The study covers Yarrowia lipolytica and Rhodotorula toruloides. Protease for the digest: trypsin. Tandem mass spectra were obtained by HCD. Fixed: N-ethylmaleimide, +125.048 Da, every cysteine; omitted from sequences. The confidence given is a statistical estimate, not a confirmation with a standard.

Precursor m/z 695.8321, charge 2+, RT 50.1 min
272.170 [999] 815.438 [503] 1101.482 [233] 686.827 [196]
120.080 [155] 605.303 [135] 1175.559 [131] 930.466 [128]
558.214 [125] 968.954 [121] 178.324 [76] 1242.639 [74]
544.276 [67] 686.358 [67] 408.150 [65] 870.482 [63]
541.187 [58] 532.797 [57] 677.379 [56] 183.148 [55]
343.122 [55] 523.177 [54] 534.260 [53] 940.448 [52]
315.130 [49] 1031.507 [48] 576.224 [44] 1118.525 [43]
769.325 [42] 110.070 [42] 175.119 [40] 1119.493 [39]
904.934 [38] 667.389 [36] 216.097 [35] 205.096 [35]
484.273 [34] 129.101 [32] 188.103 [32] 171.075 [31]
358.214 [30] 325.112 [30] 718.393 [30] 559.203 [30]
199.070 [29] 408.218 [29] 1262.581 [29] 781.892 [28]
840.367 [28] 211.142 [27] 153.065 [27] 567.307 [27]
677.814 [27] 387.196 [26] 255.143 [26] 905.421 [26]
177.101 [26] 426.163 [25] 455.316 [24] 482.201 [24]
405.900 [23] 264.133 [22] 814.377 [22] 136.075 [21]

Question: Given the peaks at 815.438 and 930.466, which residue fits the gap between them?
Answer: The residue mass of aspartate (D) is 115.027, which matches the gap of 115.028.

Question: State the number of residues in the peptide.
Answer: It has 13 residues.

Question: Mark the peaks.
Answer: 272.170 is y2, 815.438 is y7, 1101.482 is b11-H2O, 686.827 is parent-H2O++, 120.080 is immonium F, 605.303 is y5, 1175.559 is y11, 930.466 is y8, 558.214 is b6-H2O, 544.276 is PIAFD internal, 183.148 is PI-CO internal, 343.122 is b4-NH3, 534.260 is y4, 1031.507 is y9, 576.224 is b6, 769.325 is b8-NH3, 175.119 is y1, 1119.493 is b11, 216.097 is b2, 188.103 is a2, 718.393 is y6, 559.203 is b6-NH3, 199.070 is b2-NH3, 408.218 is y7++, 1262.581 is y12, 840.367 is b9-NH3, 211.142 is PI internal, 387.196 is y3, 255.143 is y2-NH3

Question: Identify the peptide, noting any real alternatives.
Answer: QSGSTDPIAFDPR, probability 99%